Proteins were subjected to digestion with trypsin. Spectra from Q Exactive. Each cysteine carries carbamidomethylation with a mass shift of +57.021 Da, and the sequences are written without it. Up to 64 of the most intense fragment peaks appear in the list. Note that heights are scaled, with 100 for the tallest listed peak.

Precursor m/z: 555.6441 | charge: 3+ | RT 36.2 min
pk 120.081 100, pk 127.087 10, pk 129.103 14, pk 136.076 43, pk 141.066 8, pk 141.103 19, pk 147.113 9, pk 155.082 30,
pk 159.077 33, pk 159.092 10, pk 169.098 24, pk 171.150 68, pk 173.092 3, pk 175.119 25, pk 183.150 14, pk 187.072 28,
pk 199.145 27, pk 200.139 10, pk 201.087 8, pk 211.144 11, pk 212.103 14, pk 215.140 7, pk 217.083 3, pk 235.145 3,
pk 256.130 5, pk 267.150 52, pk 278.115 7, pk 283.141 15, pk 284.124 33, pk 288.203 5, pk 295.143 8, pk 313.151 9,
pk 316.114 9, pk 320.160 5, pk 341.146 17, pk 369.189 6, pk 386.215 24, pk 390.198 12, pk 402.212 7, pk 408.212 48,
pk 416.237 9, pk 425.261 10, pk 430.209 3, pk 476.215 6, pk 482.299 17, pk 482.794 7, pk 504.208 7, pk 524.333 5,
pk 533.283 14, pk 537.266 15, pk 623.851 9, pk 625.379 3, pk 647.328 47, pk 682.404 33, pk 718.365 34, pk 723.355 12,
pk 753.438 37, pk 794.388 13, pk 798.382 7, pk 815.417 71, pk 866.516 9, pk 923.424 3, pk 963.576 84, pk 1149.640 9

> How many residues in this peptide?
It has 16 residues.

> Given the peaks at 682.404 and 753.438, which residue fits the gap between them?
The separation is 71.034, consistent with alanine (A) at residue mass 71.037.

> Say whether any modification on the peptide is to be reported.
No modification to report.

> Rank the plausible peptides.
* VVYGPGEPLAGTVHLR - confident, 99%

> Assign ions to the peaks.
136.076 [immonium Y], 171.150 [a2], 175.119 [y1], 199.145 [b2], 212.103 [int(GPG)], 284.124 [int(PGE)], 288.203 [y2], 320.160 [int(VYG)], 341.146 [int(GPGE)], 425.261 [y3], 524.333 [y4], 623.851 [y12++], 625.379 [y5], 682.404 [y6], 753.438 [y7], 866.516 [y8], 963.576 [y9], 1149.640 [y11]